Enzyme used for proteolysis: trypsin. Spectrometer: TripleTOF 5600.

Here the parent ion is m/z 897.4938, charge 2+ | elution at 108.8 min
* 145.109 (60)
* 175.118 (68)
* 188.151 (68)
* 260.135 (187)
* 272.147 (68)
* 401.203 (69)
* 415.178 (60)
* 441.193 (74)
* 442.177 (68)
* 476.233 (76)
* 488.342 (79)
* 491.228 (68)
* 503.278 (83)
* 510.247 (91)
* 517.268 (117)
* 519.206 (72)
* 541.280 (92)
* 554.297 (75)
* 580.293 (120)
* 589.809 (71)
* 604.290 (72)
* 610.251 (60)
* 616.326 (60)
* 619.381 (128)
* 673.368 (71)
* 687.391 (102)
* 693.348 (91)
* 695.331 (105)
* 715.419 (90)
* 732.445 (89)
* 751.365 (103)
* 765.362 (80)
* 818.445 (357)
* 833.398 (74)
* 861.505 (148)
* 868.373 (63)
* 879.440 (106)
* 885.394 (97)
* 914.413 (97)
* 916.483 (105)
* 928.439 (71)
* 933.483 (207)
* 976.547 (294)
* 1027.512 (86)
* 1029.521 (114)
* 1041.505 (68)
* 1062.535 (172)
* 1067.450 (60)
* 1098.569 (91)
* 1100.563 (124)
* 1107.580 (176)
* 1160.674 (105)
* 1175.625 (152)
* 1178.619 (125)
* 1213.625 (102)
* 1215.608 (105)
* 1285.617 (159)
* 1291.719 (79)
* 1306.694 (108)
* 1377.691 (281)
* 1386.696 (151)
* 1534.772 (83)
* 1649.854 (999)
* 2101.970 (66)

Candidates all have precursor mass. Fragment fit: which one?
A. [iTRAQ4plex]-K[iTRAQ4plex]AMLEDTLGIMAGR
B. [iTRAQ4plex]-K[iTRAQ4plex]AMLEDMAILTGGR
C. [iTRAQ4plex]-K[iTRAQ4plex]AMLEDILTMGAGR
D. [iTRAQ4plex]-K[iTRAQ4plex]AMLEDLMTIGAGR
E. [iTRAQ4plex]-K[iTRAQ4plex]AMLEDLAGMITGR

B, [iTRAQ4plex]-K[iTRAQ4plex]AMLEDMAILTGGR.

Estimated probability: 99%
Ion assignments:
ion	m/z
y8	818.445
b6	976.547
y13	1377.691
y9	933.483
b7	1107.580
y10	1062.535
y11	1175.625
b5	861.505
b3	619.381
b8	1178.619
b2	488.342
b9	1291.719
b7²⁺	554.297
b8²⁺	589.809
y1	175.118
cleaved tag	145.109